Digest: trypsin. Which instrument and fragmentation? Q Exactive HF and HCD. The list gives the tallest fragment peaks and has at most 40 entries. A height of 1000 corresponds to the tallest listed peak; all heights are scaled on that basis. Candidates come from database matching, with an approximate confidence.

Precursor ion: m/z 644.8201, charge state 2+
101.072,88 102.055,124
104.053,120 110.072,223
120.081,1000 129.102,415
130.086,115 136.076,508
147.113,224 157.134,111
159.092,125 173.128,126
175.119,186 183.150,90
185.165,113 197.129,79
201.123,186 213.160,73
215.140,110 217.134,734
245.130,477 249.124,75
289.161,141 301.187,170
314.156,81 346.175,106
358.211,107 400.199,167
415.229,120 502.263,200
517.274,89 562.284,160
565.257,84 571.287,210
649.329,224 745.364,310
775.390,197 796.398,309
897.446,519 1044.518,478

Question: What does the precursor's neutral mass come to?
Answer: Applying (m/z − 1.00728) × 2 yields 1287.626 Da.

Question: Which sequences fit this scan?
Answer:
1. FPFTFFSGGPGK 0.99

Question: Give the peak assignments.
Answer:
immonium F 120.08
a(2) 217.13
y(9) 897.45
y(10) 1044.52
b(2) 245.13
y(1)-H2O 129.10
y(8) 796.40
y(1) 147.11
y(7) 649.33
y(11)++ 571.29
y(6) 502.26
y(3) 301.19
y(11)-H2O++ 562.28
y(5) 415.23
y(1)-NH3 130.09
y(4) 358.21
internal PFT 346.18
internal FT 249.12

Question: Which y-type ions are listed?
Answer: y1, y3, y4, y5, y6, y7, y8, y9, y10 and y11.